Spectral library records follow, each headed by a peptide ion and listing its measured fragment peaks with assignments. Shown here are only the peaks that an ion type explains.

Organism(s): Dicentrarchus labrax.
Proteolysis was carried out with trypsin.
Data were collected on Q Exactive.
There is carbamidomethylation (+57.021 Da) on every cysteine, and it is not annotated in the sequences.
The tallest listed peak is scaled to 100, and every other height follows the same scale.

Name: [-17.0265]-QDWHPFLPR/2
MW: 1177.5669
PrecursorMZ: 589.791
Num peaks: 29
84.045 8 a1
86.097 61 immonium L/I
101.071 8 immonium Q
110.072 73 immonium H
112.087 1 immonium R-NH3
120.081 22 immonium F
158.092 2 y1-NH3
159.092 15 immonium W
175.119 11 y1
217.133 2 internal-PF-CO
245.128 4 internal-PF
255.145 13 y2-NH3
272.171 11 y2
296.150 6 internal-WH-CO
315.192 2 y5++
324.145 6 internal-WH
358.211 3 internal-PFL
383.721 3 y6++
385.255 4 y3
476.764 1 y7++
522.209 29 a4
532.323 4 y4
550.204 13 b4
612.348 2 y5-NH3
629.376 100 y5
766.330 2 a6
766.433 2 y6
794.323 3 b6
907.404 1 b7
How sure: 0.99

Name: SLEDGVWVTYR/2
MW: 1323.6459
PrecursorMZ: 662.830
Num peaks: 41
102.055 5 immonium E
112.087 1 immonium R-NH3
136.076 7 immonium Y
158.093 2 y1-NH3
159.091 8 immonium W
173.128 100 a2
175.119 11 y1
183.113 1 b2-H2O
201.123 29 b2
215.139 2 internal-LE-CO
227.066 5 internal-ED-H2O
243.134 3 internal-LE
245.076 1 internal-ED
258.160 2 internal-VW-CO
272.123 2 internal-DGV
284.088 2 internal-EDG-H2O
286.155 1 internal-VW
302.098 3 internal-EDG
312.156 1 b3-H2O
321.155 2 y2-NH3
330.166 2 b3
338.182 4 y2
358.160 1 internal-LED
387.202 2 internal-WVT
401.165 1 internal-EDGV
422.203 3 y3-NH3
427.182 1 b4-H2O
439.230 15 y3
445.193 1 b4
484.203 3 b5-H2O
502.213 1 b5
521.273 1 y4-NH3
538.298 17 y4
583.273 1 b6-H2O
707.352 2 y5-NH3
724.376 48 y5
823.445 5 y6
880.467 24 y7
995.494 17 y8
1106.528 4 y9-H2O
1124.535 16 y9
How sure: 0.99

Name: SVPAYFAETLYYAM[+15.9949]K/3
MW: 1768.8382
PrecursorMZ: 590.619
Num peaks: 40
129.102 19 y1-H2O
130.086 11 y1-NH3
136.076 54 immonium Y
147.113 16 y1
159.113 100 a2
169.097 47 b2-H2O
187.108 18 b2
187.144 16 internal-TL-CO
191.118 3 internal-FA-CO
197.129 2 internal-VP
201.087 4 internal-AE
207.113 3 internal-AY-CO
215.139 6 internal-TL
219.113 4 internal-FA
235.107 4 internal-AY
249.160 4 internal-LY-CO
277.155 3 internal-LY
283.144 8 internal-YF-CO
299.139 8 internal-YY-CO
311.138 5 internal-YF
327.133 6 internal-YY
332.160 20 internal-PAY
348.155 3 y3-NH3
365.185 28 y3
382.177 6 internal-AYF
479.228 12 internal-PAYF
500.251 2 b5-H2O
510.238 5 y4-H2O
518.256 2 b5
528.248 25 y4
550.266 14 internal-PAYFA
679.307 8 internal-PAYFAE
691.311 43 y5
804.397 15 y6
905.444 14 y7
1034.484 6 y8
1105.522 5 y9
1106.526 6 y9 isotope
1252.599 5 y10
1253.594 6 y10 isotope
How sure: 0.99

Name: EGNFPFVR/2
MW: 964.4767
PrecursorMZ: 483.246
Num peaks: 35
70.066 18 immonium P
72.082 29 immonium V
84.045 11 immonium E-H2O
87.056 15 immonium N
102.056 10 a1
120.081 56 immonium F
158.092 2 y1-NH3
159.077 3 a2
169.061 24 b2-H2O
172.072 6 internal-GN
175.119 28 y1
187.072 6 b2
217.134 6 internal-FP-CO
219.149 3 internal-FV-CO
234.124 8 internal-NF-CO
245.129 8 internal-FP
247.144 2 internal-FV
257.160 5 y2-NH3
259.658 14 y4++
262.119 1 internal-NF
274.187 11 y2
283.104 58 b3-H2O
301.115 10 b3
333.193 1 y5++
344.197 2 internal-PFV
404.231 2 y3-NH3
420.186 2 a4
421.256 28 y3
430.173 5 b4-H2O
448.184 1 b4
501.281 6 y4-NH3
518.309 100 y4
665.376 7 y5
779.417 1 y6
836.440 1 y7
How sure: 0.99

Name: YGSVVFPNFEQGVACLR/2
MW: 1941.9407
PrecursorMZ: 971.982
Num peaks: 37
136.076 14 immonium Y
159.113 4 internal-SV-CO
175.119 7 y1
187.108 5 internal-SV
212.103 8 internal-PN
219.150 4 internal-VF-CO
221.092 7 b2
226.119 8 internal-GSV-H2O
228.135 3 internal-GVA
244.129 6 internal-GSV
247.144 4 internal-VF
274.122 3 internal-CL
290.113 18 b3-H2O
308.124 12 b3
343.198 8 internal-GSVV
359.171 4 internal-FPN
379.198 7 a4
389.182 18 b4-H2O
407.193 8 b4
448.233 3 y3
488.215 3 internal-PNFE
488.248 4 b5-H2O
519.270 5 y4
616.270 2 internal-PNFEQ
645.813 4 y11++
653.331 3 b6
675.360 11 y6
803.418 9 y7
932.462 6 y8
1079.532 6 y9
1176.546 4 y10-NH3
1193.569 5 y10
1273.607 3 y11-NH3
1290.626 100 y11
1437.694 36 y12
1536.760 9 y13
1537.766 10 y13 isotope
How sure: 0.99